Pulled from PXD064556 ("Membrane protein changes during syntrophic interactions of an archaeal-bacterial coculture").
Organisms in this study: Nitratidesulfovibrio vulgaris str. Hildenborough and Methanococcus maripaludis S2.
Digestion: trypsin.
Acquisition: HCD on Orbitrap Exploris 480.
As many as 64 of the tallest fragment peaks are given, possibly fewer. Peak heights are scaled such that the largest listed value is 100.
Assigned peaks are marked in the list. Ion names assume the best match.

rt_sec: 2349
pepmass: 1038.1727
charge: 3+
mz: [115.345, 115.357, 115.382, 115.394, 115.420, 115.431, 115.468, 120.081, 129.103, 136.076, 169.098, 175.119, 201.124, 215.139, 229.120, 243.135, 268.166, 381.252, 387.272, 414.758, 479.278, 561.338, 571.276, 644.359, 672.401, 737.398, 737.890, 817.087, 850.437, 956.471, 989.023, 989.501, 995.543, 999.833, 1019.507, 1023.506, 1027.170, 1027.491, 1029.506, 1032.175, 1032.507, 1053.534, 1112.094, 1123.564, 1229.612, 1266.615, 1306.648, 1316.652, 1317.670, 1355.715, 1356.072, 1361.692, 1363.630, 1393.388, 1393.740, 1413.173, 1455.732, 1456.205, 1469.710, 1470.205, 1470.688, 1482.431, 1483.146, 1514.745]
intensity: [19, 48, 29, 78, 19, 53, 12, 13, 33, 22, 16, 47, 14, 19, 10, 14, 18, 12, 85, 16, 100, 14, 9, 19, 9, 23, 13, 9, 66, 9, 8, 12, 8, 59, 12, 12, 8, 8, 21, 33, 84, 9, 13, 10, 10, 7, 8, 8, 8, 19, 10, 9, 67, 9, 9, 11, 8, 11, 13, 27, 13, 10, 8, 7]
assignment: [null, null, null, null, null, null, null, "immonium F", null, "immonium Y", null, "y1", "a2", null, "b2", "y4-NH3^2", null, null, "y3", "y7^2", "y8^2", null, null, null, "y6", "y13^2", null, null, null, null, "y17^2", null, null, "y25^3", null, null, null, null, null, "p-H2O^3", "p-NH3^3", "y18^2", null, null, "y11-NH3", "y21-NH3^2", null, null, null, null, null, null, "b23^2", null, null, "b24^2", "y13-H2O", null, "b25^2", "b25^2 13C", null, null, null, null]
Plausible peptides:
1. DLYGDTWRENFLELNSSDERGIDVIR (confidence 90%)
Modified residues: none | Molecular formula: C135H206N38O47 | Bond coverage: 11 of 25 | Protein's organism: Methanococcus maripaludis | Precursor neutral mass: 3111.496 Da